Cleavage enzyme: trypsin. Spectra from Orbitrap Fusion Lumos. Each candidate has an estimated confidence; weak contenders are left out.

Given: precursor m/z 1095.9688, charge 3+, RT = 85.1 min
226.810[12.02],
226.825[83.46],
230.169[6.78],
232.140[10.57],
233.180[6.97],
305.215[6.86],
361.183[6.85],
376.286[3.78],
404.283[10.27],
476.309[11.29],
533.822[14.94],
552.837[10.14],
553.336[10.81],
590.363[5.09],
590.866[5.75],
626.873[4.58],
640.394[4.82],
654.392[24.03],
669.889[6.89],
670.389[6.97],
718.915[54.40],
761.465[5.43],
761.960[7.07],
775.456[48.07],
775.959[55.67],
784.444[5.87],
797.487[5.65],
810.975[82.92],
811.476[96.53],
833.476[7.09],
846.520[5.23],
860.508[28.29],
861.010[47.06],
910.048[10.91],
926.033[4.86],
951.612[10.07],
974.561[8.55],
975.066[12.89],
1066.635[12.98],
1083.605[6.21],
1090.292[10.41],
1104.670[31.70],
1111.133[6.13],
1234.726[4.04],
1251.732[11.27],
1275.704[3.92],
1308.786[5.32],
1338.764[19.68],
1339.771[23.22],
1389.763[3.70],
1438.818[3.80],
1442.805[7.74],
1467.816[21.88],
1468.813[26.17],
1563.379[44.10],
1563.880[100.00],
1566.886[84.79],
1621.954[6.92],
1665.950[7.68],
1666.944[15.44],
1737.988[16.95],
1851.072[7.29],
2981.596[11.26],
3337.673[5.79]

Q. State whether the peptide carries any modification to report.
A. Reportable modification: yes; a TMTpro tag on the N-terminus, a TMTpro tag on K2 and a TMTpro tag on K17.

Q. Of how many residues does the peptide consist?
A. 21 residues.

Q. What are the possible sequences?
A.
  (+304.21)-VK(+304.21)DDLQELAVVESFPTK(+304.21)IEGR	99%

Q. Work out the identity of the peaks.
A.
mz,ion
232.14,y2 +GR
361.18,y3 +E
1104.67,y7
552.84,y7++
1251.73,y8 +F
1338.76,y9 +S
669.89,y9++
1467.82,y10 +E
1566.89,y11 +V
1665.95,y12 +V
833.48,y12++
404.28,b1 +(+304.21)-V
951.61,b3 +K(+304.21)D
476.31,b3++
1066.64,b4 +D
533.82,b4++
590.36,b5++ +L
654.39,b6++ +Q
718.92,b7++ +E
775.46,b8++ +L
810.98,b9++ +A
860.51,b10++ +V
910.05,b11++ +V
974.56,b12++ +E
376.29,a1
1090.29,p-NH3+++
305.22,intact tag
553.34,y7++ isotope
590.87,b5++ isotope
670.39,y9++ isotope
775.96,b8++ isotope
811.48,b9++ isotope
861.01,b10++ isotope
975.07,b12++ isotope
1339.77,y9 isotope
1468.81,y10 isotope